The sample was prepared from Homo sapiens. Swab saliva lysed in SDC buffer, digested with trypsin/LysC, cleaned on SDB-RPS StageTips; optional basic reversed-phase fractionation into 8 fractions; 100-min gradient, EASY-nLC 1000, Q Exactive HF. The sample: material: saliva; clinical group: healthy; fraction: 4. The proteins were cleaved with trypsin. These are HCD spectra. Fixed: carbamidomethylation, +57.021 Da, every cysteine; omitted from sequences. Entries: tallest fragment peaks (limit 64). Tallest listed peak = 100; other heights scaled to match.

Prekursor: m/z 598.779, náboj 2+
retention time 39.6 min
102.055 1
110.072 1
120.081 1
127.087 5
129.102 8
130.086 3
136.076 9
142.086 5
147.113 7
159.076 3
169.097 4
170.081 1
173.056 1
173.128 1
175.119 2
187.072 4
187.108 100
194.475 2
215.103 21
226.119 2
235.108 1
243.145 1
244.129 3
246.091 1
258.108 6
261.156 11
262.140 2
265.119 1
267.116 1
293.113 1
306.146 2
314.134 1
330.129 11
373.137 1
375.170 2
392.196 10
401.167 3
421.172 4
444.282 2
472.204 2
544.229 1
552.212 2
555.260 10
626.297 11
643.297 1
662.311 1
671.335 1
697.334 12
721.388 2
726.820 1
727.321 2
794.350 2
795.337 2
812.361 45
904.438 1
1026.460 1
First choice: [Acetyl]-KDVDAAYMNK (confidence 85%); else other (confidence 15%)
Modifications: acetylation on the N-terminus
Elemental formula: C51H81N13O18S
Theoretical neutral mass: 1195.5543 Da
Neutral mass: 1195.543 Da
Fragment matches: y1-H2O (129.102), y1-NH3 (130.086), imm(Y) (136.076), y1 (147.113), y2-H2O (243.145), y2-NH3 (244.129), internal DAA (258.108), y2 (261.156), internal AAY (306.146), internal DVD (330.129), y3-NH3 (375.170), y3 (392.196), internal DVDA (401.167), internal DAAY (421.172), y4 (555.260), y5 (626.297), y6 (697.334), y7-H2O (794.350), y7-NH3 (795.337), y7 (812.361), y9 (1026.460)